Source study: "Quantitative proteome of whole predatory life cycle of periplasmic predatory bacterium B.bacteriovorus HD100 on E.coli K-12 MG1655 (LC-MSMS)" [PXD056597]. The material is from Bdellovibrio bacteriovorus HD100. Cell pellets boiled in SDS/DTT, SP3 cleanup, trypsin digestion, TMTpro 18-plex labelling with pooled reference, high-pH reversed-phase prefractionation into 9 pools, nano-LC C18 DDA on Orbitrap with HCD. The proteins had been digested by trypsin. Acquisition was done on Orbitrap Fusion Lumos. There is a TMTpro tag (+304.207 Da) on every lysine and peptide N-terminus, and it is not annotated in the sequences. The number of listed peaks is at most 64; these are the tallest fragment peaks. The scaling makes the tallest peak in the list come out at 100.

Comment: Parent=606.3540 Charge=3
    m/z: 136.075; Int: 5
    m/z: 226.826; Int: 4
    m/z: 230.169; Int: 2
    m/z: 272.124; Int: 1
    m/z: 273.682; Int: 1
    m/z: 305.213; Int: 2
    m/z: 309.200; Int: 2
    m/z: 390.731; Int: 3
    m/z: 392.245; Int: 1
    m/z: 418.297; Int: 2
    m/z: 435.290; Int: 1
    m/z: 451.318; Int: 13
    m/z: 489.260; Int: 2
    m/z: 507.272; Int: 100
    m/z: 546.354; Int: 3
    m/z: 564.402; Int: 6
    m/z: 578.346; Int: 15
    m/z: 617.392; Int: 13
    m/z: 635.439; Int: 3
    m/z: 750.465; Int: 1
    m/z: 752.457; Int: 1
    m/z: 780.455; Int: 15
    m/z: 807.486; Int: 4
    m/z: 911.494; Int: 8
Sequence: LQAYMVGDALK (confidence 0.99)
PTMs: only the fixed ones
Theoretical neutral mass: 1816.0414 Da
Order not fixed by the main ion series: none
Ions assigned: 136.075 imm Y | 272.124 internal VGD | 305.213 cleaved tag | 418.297 b1 | 451.318 y1 | 546.354 b2 | 564.402 y2 | 617.392 b3 | 635.439 y3 | 750.465 y4 | 752.457 a4 | 780.455 b4 | 807.486 y5 | 911.494 b5